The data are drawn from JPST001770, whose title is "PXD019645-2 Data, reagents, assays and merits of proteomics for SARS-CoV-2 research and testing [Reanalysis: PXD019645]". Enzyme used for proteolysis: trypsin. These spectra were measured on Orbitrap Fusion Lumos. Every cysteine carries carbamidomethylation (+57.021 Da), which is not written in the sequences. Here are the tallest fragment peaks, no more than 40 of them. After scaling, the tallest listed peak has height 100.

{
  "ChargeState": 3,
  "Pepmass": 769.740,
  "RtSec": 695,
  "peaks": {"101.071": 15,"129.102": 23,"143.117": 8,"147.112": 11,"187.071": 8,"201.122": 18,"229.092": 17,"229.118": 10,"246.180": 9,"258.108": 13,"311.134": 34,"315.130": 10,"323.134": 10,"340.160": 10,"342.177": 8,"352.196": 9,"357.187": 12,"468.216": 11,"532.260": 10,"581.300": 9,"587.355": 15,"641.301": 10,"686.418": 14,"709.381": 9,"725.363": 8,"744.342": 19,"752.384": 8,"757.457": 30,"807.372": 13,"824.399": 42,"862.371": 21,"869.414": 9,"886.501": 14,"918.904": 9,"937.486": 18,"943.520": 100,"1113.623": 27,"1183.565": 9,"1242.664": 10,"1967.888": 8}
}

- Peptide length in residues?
  It contains 22 residues.

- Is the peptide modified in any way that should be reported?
  None to report.

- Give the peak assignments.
  y1 +K (147.11) | y2 +V (246.18) | y5 +NNI (587.36) | y6 +V (686.42) | y7 +A (757.46) | y8 +E (886.50) | y9 +G (943.52) | y11 +GI (1113.62) | y12 +E (1242.66) | b2 +NN (229.09) | b3 +K (357.19) | b8 (824.40) | b9 +I (937.49) | y1-H2O (129.10) | b3-NH3 (340.16) | b8-NH3 (807.37) | EG internal (187.07) | QE internal (258.11) | QEG internal (315.13) | NNI internal (342.18) | PNAGQ internal (468.22) | PNAGQI internal (581.30) | immonium Q (101.07)

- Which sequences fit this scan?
  #1 NNKPNAGQIQEGIGEAVNNIVK, 99%